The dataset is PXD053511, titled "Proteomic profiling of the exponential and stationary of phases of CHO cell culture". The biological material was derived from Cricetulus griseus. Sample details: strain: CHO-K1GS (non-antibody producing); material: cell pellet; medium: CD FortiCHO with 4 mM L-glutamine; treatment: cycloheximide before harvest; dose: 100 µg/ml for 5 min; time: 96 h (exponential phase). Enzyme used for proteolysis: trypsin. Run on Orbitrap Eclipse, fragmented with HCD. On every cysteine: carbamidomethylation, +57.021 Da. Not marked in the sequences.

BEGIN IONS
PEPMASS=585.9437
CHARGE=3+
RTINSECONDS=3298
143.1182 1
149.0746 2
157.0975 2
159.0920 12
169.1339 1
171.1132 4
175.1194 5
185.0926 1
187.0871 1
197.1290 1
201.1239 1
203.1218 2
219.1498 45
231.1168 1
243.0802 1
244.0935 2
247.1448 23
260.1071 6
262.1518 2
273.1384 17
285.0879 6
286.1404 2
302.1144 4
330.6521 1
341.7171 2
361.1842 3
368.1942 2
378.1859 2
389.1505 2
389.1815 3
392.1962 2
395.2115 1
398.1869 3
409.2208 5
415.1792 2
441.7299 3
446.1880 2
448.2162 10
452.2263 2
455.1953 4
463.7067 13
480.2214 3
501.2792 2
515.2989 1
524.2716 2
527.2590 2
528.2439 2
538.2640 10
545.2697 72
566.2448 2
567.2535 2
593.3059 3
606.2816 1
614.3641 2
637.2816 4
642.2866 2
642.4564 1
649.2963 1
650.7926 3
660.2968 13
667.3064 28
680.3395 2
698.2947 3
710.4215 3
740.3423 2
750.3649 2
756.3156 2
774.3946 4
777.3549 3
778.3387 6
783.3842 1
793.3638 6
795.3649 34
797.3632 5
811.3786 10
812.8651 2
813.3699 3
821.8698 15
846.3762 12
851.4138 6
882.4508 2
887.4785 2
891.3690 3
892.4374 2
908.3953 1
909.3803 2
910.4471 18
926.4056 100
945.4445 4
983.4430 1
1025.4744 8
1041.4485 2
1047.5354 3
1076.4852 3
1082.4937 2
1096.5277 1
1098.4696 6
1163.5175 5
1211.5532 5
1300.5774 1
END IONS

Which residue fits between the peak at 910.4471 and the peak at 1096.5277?
The separation is 186.0806, consistent with tryptophan (W) at residue mass 186.0793.

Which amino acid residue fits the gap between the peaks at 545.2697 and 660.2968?
The residue mass of aspartate (D) is 115.0269, which matches the gap of 115.0271.

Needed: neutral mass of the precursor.
Neutral mass = 3 × (m/z − 1.00728) = 1754.809 Da.

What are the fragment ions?
175.1194 (y1+ +R), 361.1842 (y3+ +GE), 448.2162 (y4+ +S), 545.2697 (y5+ +P), 273.1384 (y5++), 660.2968 (y6+ +D), 330.6521 (y6++), 846.3762 (y7+ +W), 945.4445 (y8+ +V), 1076.4852 (y9+ +M), 1163.5175 (y10+ +S), 1300.5774 (y11+ +H), 650.7926 (y11++), 793.3638 (y14++ +GEV), 821.8698 (y15++ +G), 171.1132 (b2+ +LG), 593.3059 (b6+), 680.3395 (b7+ +S), 811.3786 (b8+ +M), 910.4471 (b9+ +V), 1096.5277 (b10+ +W), 1211.5532 (b11+ +D), 606.2816 (b11++), 527.2590 (y5-H2O+), 528.2439 (y5-NH3+), 642.2866 (y6-H2O+), 415.1792 (y7-NH3++), 812.8651 (y15-H2O++), 892.4374 (b9-H2O+), 143.1182 (a2+), 783.3842 (a8+), 882.4508 (a9+), 244.0935 (internal GGE), 286.1404 (internal GEV), 159.0920 (immonium W), 813.3699 (y15-H2O++ isotope)

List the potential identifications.
LGGEVHSMVWDPSGER
Conf.: 99%
Likely interfering peptide: FVMQEEFSR (2+), giving 247.1448 (b2+), 262.1518 (y2+), 378.1859 (b3+), 409.2208 (y3+), 538.2640 (y4+), 667.3064 (y5+), 795.3649 (y6+), 926.4056 (y7+), 1025.4744 (y8+)